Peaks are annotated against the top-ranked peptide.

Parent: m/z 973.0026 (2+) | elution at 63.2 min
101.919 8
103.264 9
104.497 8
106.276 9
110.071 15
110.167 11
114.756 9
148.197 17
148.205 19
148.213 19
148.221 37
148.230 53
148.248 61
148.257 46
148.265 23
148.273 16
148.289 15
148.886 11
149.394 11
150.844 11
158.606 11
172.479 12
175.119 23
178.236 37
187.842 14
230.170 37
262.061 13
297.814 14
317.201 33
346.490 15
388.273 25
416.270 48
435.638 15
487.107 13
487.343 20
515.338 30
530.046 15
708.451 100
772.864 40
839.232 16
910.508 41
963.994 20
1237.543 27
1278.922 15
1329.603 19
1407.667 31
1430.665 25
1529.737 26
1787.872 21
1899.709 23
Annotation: {"708.45": "y6", "416.27": "b2", "910.51": "y8", "772.86": "b13²⁺", "230.17": "whole tag", "317.20": "b1", "1407.67": "b12", "515.34": "b3", "1237.54": "b10", "1529.74": "y14", "1430.67": "y13", "388.27": "a2", "175.12": "y1", "963.99": "prec-H2O²⁺", "487.34": "a3", "110.07": "H immonium"}
Best candidate: (tmt)-SVVTGSC(cam)DSDGLHIIR
Posterior probability: 99%
Modified residues: a TMT 6/10/11-plex tag on the N-terminus and carbamidomethylation on C7
Elemental formula: C78[13C]4H138N23[15N]O28S
Calculated mass: 1943.9938 Da
Error: -1.6 ppm
Share of listed intensity explained: 46%
Cleavages seen: 8 of 15
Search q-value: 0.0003
Taxon: Felis catus
Order not fixed by the main ion series: T4-D8, S9-D10, G11-L12

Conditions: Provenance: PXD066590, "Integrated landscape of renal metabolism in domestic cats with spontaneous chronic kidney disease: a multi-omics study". Biological source: Felis catus. Conditions of this sample: material: kidney cortex. Peptides were generated by digestion with trypsin. These spectra were measured on Orbitrap Fusion Lumos.